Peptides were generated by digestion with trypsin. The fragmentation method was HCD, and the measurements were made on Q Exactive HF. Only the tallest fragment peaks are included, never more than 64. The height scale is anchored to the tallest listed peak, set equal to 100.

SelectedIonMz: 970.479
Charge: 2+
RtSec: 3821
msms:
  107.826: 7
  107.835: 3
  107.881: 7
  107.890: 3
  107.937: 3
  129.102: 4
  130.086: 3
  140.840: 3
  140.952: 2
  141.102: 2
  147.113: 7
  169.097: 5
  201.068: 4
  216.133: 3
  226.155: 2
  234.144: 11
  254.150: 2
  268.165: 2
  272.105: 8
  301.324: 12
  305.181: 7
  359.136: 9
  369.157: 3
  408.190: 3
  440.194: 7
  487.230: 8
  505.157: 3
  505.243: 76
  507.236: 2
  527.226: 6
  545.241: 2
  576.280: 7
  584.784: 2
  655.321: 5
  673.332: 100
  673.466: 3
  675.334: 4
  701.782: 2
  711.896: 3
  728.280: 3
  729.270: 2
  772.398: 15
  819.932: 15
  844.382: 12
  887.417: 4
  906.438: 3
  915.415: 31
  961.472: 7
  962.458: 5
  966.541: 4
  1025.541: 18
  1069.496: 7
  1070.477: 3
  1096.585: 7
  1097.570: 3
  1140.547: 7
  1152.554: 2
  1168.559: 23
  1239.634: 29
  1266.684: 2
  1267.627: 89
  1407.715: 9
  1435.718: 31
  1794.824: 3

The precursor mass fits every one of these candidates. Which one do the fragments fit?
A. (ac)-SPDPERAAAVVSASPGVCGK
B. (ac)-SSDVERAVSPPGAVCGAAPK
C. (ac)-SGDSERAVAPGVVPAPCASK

Answer: C, (ac)-SGDSERAVAPGVVPAPCASK. The counts of b and y ions that match are 1 for A, 1 for B and 20 for C.

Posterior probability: 99%
Assigned peaks:
129.10,y1-H2O
130.09,y1-NH3
141.10,AP-CO internal
147.11,y1
169.10,AP internal
201.07,PC internal
216.13,y2-H2O
234.14,y2
254.15,PGV internal
268.17,VAP internal
272.11,APC internal
305.18,y3
359.14,PCAS internal
369.16,PAPC internal
408.19,y4
440.19,PAPCA internal
487.23,y5-H2O
505.24,y5
527.23,PAPCAS internal
576.28,y6
584.78,b12²⁺
655.32,y7-H2O
673.33,y7
711.90,y15²⁺
728.28,b7-NH3
772.40,y8
819.93,y17²⁺
844.38,b8
887.42,a9
915.42,b9
961.47,prec-H2O²⁺
1025.54,y11
1069.50,b11
1096.59,y12
1168.56,b12
1239.63,a13
1266.68,y14
1267.63,b13
1407.72,a15
1435.72,b15